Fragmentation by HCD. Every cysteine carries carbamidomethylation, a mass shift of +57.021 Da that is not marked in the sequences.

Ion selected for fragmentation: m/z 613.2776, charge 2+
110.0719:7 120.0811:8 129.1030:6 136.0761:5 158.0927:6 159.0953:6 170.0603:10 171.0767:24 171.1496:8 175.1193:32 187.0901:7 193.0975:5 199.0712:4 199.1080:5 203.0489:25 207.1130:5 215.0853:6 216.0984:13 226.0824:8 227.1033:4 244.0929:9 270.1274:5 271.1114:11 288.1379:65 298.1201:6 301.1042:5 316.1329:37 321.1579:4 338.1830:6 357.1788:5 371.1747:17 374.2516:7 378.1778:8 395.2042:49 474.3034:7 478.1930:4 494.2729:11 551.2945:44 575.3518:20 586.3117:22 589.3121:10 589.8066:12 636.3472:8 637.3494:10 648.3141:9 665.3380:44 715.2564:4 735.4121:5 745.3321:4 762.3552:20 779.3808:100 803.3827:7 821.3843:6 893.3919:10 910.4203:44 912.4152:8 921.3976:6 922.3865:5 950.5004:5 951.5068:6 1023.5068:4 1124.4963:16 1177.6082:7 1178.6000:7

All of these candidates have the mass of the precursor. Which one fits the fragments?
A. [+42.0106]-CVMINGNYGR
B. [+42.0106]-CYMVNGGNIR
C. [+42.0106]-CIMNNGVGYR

[+42.0106]-CIMNNGVGYR, labeled C. The matched b and y ions number 4 for A, 3 for B and 11 for C.

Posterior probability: 0.99
What each peak is: 175.1193 [y1]; 338.1830 [y2]; 395.2042 [y3]; 494.2729 [y4]; 551.2945 [y5]; 665.3380 [y6]; 779.3808 [y7]; 910.4203 [y8]; 1023.5068 [y9]; 203.0489 [b1]; 316.1329 [b2]; 158.0927 [y1-NH3]; 321.1579 [y2-NH3]; 378.1778 [y3-NH3]; 648.3141 [y6-NH3]; 762.3552 [y7-NH3]; 893.3919 [y8-NH3]; 298.1201 [b2-H2O]; 715.2564 [b6-NH3]; 288.1379 [a2]; 136.0761 [Imm-Y]